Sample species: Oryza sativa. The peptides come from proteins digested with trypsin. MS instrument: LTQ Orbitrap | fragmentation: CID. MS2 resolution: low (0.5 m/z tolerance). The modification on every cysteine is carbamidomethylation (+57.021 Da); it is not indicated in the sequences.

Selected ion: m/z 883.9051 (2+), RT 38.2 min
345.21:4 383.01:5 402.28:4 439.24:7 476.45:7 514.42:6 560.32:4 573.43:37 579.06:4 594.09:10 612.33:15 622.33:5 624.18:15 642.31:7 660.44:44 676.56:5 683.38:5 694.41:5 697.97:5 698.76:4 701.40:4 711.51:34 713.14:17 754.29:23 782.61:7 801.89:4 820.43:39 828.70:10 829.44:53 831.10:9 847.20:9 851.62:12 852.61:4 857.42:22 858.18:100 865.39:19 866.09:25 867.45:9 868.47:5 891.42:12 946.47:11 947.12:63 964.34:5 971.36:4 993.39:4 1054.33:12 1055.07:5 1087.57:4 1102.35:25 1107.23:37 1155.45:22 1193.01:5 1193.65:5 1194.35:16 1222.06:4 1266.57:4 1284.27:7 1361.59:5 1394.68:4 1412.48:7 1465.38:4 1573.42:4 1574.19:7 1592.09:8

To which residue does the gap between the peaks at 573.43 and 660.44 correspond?
The gap equals 87.01 and corresponds to serine (S), which has a residue mass of 87.03.

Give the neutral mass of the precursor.
From (m/z − 1.00728) × 2 we get 1765.796 Da.

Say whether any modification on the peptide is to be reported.
Yes - acetylation on the N-terminus.

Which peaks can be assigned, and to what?
573.43 y5, 660.44 y6 +S, 820.43 y7 +C, 891.42 y8 +A, 1054.33 y9 +Y, 1155.45 y10 +T, 1412.48 y12 +QE, 612.33 b5, 713.14 b6 +T, 947.12 b8 +YA, 1107.23 b9 +C, 1194.35 b10 +S, 642.31 y6-H2O, 1266.57 y11-H2O, 1394.68 y12-H2O, 754.29 y13-H2O++, 594.09 b5-H2O

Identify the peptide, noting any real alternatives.
[+42.0106]-AQLQETYACSPATER
Match probability: 99%
Other candidates: none in contention

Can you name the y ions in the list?
y5, y6, y7, y8, y9, y10 and y12.

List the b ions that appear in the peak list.
b5, b6, b8, b9 and b10.